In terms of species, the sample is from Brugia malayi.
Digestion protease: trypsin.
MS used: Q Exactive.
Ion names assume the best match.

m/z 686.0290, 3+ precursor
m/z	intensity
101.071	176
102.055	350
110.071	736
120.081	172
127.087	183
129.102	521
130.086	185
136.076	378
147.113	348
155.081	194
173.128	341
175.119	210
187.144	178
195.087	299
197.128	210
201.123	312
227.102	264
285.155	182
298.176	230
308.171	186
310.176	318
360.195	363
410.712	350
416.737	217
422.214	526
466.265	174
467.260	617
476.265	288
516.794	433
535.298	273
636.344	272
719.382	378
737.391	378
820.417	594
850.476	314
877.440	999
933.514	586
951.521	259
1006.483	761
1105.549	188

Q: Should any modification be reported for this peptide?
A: None.

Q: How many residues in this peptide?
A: Residue count: 19.

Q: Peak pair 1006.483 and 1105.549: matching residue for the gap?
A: The residue matching the gap of 99.066 is valine (V), residue mass 99.068.

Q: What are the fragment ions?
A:
y8	877.440
y9	1006.483
imm H	110.071
b9-H2O^2+	467.260
y7	820.417
b9-H2O	933.514
b4	422.214
y1-H2O	129.102
b10-H2O^2+	516.794
b7	737.391
imm Y	136.076
b7-H2O	719.382
b7-H2O^2+	360.195
y7^2+	410.712
imm E	102.055
y1	147.113
TV-CO internal	173.128
y2	310.176
b8	850.476
TV internal	201.123
b2	195.087
b9^2+	476.265
b5	535.298
b6	636.344
PE internal	227.102
b9	951.521
b8-H2O^2+	416.737
GP internal	155.081
y10	1105.549
b3	308.171
y1-NH3	130.086
GP-CO internal	127.087
GIN internal	285.155
imm Q	101.071
y4	466.265

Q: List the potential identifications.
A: HGINITTLTVEGPEQGVYK [very strong, 99%]

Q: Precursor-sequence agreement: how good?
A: Calculated m/z: 686.0285; error: +0.7 ppm.

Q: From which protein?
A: Bm6219, isoform e (Bm6219, A0A1I9G7T8), residues 158 to 176; it is shared, with other genes numbering 4.

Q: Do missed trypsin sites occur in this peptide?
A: Zero missed sites.